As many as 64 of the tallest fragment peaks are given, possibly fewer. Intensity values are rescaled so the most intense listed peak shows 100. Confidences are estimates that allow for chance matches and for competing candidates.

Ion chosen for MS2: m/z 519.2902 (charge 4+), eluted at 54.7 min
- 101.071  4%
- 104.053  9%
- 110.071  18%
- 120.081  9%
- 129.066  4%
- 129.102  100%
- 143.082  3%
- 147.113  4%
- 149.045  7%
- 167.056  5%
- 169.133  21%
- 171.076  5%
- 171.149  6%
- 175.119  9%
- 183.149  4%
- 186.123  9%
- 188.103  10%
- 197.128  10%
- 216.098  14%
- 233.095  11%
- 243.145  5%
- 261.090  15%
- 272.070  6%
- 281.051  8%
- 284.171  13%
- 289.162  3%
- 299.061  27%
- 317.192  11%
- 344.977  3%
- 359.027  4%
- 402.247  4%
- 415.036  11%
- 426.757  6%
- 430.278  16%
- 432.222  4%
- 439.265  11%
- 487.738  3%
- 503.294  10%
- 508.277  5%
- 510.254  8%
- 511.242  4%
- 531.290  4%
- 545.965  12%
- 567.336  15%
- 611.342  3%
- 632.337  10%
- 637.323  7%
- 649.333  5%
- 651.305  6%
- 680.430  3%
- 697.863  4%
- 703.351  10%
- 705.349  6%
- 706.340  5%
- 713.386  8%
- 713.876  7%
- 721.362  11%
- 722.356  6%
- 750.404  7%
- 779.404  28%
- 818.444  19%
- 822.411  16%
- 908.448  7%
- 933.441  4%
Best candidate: GGKPVPLKDNTDTAIHIAAR, probability 99%
Modified residues: none
Mass error: -0.7 ppm
Share of listed intensity explained: 24%
Residues the ladder does not order: G1-K3, P4-V5, P6-L7, D9-D12, T13-A14
Assigned peaks:
175.119 → y1
317.192 → y3
430.278 → y4
567.336 → y5
284.171 → y5^2
680.430 → y6
426.757 → y8^2
649.333 → y12^2
713.386 → y13^2
818.444 → y15^2
545.965 → y15^3
611.342 → y17^3
243.145 → b3
439.265 → b5
697.863 → b14^2
110.071 → H immonium
Probably mixed in: MEFTVNNGK, 2+, precursor 520.25. Ions: y1 147.113, b2 261.090, y4 432.222, y5 531.290, y6 632.337, y7 779.404, y8 908.448

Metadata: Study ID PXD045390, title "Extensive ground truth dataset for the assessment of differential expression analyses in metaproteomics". Protease used: trypsin. Mass spectrometer: Orbitrap Exploris 480. Fragmentation method: HCD.